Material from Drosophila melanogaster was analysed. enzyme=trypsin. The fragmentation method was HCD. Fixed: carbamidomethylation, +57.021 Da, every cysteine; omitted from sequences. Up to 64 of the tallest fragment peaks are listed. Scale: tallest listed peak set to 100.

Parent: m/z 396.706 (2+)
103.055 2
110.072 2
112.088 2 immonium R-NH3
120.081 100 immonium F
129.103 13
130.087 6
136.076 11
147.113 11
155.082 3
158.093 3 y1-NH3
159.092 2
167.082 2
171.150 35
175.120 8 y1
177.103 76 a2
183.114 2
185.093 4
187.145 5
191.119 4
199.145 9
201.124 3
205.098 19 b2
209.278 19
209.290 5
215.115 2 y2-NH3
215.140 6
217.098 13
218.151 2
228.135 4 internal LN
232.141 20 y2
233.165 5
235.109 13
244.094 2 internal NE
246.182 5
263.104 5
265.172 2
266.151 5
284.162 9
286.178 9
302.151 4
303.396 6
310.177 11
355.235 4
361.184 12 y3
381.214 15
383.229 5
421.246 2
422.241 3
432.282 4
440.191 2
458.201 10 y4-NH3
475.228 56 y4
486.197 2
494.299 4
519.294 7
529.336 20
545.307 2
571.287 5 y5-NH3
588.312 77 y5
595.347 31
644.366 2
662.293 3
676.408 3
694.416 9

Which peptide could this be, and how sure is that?
1) GFLNEGR [99%]